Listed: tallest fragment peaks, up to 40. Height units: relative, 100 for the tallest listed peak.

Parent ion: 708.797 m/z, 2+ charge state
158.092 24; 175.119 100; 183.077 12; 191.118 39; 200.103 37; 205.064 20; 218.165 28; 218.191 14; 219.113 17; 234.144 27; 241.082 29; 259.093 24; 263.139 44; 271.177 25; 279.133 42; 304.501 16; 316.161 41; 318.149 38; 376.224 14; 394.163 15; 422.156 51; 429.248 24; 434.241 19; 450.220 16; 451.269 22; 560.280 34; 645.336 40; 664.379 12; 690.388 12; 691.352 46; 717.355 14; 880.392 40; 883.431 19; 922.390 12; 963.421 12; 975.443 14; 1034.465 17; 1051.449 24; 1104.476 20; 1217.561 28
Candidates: {"AFM(+15.99)EDDELTDSK": 0.90}
Elemental formula: C58H89N13O26S | Theoretical neutral mass: 1415.5762 Da | Cleavages seen: 4 of 11 | Source protein: Breast cancer type 2 susceptibility protein (BRCA2, P51587) | Species: Homo sapiens | Neutral mass: 1415.579 Da | Residues whose order the peaks leave open: A1-F2, E4-L8, T9-D10, S11-K12
Ions assigned: 191.118 [a2], 234.144 [y2], 1051.449 [y9], 219.113 [b2], 450.220 [y4]

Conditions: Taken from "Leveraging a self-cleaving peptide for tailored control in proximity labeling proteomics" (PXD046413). Species: Homo sapiens. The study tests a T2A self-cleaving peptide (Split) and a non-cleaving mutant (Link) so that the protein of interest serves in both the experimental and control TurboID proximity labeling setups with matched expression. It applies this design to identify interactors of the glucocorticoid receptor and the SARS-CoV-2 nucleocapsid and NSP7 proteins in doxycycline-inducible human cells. Conditions of this sample: material: cells; extract: streptavidin pull-down of biotinylated proteins. The peptides result from digestion with trypsin. Acquired on Q Exactive HF. Peaks come from MaxQuant's processed lists, in which most multiply charged fragments are given as 1+.